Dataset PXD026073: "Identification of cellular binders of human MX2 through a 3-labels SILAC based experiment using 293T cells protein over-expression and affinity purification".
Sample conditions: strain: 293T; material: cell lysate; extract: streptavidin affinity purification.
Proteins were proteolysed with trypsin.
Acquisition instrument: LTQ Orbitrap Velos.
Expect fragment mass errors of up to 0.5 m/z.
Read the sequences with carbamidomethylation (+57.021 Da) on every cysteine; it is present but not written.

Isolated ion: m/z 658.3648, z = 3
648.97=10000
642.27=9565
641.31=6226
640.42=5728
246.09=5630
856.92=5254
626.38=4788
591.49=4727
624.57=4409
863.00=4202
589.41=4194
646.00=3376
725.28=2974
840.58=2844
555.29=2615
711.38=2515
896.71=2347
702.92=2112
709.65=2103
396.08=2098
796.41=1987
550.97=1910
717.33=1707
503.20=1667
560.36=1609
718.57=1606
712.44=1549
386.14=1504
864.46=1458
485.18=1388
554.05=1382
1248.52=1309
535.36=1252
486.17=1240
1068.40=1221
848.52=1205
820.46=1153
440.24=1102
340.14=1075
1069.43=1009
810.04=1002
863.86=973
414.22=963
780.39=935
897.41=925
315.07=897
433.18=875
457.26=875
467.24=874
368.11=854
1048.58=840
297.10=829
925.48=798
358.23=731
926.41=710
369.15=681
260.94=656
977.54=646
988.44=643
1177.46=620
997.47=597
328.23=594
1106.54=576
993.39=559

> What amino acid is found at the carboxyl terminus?
Arginine (R).

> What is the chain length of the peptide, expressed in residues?
Residue count: 17.

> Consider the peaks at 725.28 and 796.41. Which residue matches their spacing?
The gap is 71.13, which matches alanine (A), residue mass 71.04.

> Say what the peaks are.
y5 (626.38) | y6 (725.28) | y7 (796.41) | y15++ (856.92) | b2 (260.94) | b7 (864.46) | b8 (993.39) | b9 (1106.54) | b9++ (554.05) | b10 (1177.46) | b10++ (589.41) | b11 (1248.52) | b11++ (624.57) | b15++ (840.58) | b16++ (897.41) | b6-H2O (717.33) | a3 (396.08) | y4 or y10++ (555.29)

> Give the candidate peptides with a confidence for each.
FIYITPEELAAVANFIR(+6), confident, 99%

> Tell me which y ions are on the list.
y5, y6, y7 and y15.

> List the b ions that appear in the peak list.
b2, b7, b8, b9, b10, b11, b15 and b16.

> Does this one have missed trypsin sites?
No site was missed.